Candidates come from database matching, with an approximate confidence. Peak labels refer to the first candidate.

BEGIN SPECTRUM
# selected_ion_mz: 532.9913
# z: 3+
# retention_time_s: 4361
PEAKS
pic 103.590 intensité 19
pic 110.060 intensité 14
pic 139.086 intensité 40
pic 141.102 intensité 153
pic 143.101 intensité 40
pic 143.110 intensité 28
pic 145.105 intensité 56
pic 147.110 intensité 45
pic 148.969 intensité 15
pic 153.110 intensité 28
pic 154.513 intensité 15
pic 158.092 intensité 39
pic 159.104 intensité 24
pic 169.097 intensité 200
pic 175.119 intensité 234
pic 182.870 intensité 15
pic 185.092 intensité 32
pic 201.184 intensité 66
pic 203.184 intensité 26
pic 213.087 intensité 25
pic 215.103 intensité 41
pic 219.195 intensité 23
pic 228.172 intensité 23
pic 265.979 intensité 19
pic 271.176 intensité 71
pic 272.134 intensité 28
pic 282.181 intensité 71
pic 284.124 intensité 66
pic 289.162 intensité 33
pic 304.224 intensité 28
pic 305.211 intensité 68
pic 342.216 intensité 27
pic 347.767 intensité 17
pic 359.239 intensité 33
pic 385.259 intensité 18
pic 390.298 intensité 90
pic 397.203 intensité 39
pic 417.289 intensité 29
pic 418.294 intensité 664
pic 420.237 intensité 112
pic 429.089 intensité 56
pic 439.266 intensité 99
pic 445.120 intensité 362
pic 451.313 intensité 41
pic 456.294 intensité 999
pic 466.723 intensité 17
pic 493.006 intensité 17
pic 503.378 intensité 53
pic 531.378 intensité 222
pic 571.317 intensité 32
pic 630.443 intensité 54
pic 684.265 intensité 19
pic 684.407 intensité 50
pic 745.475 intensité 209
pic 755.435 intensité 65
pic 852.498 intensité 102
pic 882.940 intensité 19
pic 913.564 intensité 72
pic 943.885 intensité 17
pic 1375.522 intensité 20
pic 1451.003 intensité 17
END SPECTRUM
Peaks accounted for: 456.294 y4 | 418.294 b1 | 175.119 y1 | 531.378 b2 | 745.475 b4 | 169.097 internal PA | 141.102 internal PA-CO | 852.498 y8 | 439.266 y4-NH3 | 390.298 a1 | 913.564 b6 | 271.176 y2-NH3 | 282.181 internal PAL | 305.211 tag ion | 284.124 internal DPA | 755.435 y7 | 630.443 b3 | 503.378 a2 | 684.407 y6 | 215.103 internal VD | 158.092 y1-NH3 | 397.203 internal DPAL | 359.239 y3 | 185.092 internal DP-CO | 571.317 y5 | 342.216 y3-NH3 | 213.087 internal DP
Likeliest peptide: [+304.2054]-LIVDPALDPALR (0.99)
Calculated monoisotopic mass: 1595.9553 Da; Explained intensity: 74%; Backbone bonds with an ion: 10 of 11; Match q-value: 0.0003

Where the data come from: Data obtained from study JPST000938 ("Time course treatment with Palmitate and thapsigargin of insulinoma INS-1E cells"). Species: Rattus rattus. Experimental condition: material: INS-1E insulinoma cells; strain: INS-1E. Proteins were proteolysed with trypsin. Measured on LTQ Orbitrap Velos (HCD).